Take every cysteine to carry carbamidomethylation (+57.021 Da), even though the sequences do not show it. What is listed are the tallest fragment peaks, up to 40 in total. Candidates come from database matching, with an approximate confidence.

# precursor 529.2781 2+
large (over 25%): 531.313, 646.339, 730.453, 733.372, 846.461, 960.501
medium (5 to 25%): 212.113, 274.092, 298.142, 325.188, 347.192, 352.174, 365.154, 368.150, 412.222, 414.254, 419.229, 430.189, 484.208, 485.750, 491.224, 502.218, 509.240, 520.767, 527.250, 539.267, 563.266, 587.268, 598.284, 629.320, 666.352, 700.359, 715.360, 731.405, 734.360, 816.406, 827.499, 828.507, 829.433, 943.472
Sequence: PNLSDAIAEK - confident
Elemental formula: C45H76N12O17
Monoisotopic mass: 1056.5451 Da
Precursor error: -3.3 ppm
Bond coverage: 7 of 9
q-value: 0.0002
Precursor neutral mass: 1056.542 Da
Cleavage: one end was not made by the enzyme
Fragment annotation: 347.192 y3 +AEK, 531.313 y5 +AI, 646.339 y6 +D, 733.372 y7 +S, 846.461 y8 +L, 960.501 y9 +N, 325.188 b3 +PNL, 412.222 b4 +S, 527.250 b5 +D, 598.284 b6 +A, 629.320 y6-NH3, 715.360 y7-H2O, 829.433 y8-NH3, 943.472 y9-NH3, 509.240 b5-H2O, 520.767 parent-NH3²⁺

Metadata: Taxon: Adineta vaga. Conditions of this sample: material: whole animal soluble protein extract. Cleavage enzyme: trypsin. MS instrument: timsTOF Pro.